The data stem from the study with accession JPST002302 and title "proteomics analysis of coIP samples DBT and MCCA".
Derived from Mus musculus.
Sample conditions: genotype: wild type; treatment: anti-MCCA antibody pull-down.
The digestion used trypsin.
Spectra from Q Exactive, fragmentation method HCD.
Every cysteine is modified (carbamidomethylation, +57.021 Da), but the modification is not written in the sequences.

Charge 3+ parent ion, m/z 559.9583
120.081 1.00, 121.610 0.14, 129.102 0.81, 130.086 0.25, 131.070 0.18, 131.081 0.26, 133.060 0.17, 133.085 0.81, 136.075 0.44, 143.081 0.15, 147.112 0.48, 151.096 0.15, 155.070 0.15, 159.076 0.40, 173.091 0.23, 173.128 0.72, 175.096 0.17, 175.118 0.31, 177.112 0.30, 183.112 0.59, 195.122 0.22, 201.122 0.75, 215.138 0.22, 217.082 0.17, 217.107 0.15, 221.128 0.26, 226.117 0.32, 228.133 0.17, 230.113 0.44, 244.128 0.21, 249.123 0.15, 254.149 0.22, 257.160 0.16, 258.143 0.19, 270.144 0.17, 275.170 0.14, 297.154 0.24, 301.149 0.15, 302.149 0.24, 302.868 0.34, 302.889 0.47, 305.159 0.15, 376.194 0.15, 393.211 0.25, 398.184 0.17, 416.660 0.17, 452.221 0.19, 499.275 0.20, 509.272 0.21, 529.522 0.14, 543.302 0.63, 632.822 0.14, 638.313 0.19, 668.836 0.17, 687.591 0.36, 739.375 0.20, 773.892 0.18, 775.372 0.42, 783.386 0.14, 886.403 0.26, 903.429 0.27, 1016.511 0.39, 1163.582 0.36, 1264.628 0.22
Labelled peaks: 120.081 [immonium F]; 129.102 [y(1)-H2O]; 130.086 [y(1)-NH3]; 147.112 [y(1)]; 173.128 [a(2)]; 183.112 [b(2)-H2O]; 201.122 [b(2)]; 226.117 [AAT-H2O internal]; 230.113 [SAA internal]; 244.128 [AAT internal]; 254.149 [b(3)-H2O]; 257.160 [y(2)-H2O]; 258.143 [y(2)-NH3]; 275.170 [y(2)]; 301.149 [SAAA internal]; 452.221 [y(7)^2]; 509.272 [y(4)]; 632.822 [y(10)^2]; 638.313 [y(5)]; 739.375 [y(13)^2]; 773.892 [y(14)-H2O^2]; 775.372 [y(6)]; 886.403 [y(7)-NH3]; 903.429 [y(7)]; 1016.511 [y(8)]; 1163.582 [y(9)]; 1264.628 [y(10)]
Matches:
- ISAAATFIQHESFQK | 0.99
PTMs: none; Precursor mass error: +0.5 ppm; Backbone bonds with an ion: 10 of 14; Species: Mus musculus; Order not fixed by the main ion series: I1-S2, S12-F13